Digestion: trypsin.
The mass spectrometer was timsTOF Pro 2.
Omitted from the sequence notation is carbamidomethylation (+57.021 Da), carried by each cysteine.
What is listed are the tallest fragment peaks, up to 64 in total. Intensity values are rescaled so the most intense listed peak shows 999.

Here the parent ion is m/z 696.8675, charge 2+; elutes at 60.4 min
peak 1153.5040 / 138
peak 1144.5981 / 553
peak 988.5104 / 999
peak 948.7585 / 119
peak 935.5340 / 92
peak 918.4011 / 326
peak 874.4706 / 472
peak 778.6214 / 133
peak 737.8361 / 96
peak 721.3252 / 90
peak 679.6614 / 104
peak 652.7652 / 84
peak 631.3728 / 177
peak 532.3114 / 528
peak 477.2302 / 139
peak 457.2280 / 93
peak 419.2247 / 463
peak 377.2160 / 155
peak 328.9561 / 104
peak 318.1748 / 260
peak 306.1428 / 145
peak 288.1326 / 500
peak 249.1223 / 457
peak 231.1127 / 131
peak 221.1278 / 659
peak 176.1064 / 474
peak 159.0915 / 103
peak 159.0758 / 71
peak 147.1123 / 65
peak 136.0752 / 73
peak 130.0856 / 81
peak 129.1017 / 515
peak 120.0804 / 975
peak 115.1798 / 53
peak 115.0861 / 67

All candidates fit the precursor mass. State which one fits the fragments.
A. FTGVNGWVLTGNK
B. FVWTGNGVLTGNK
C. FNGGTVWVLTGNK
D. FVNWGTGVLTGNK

A
Matched b and y ions per candidate: 10 for A, 5 for B, 5 for C and 5 for D.

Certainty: 0.99
Peak identities: 120.0804: imm(F), 129.1017: y1-H2O, 130.0856: y1-NH3, 147.1123: y1, 159.0758: int. TG, 159.0915: imm(W), 221.1278: a2, 231.1127: b2-H2O, 249.1223: b2, 288.1326: b3-H2O, 306.1428: b3, 318.1748: y3, 419.2247: y4, 532.3114: y5, 631.3728: y6, 874.4706: y8, 988.5104: y9, 1144.5981: y11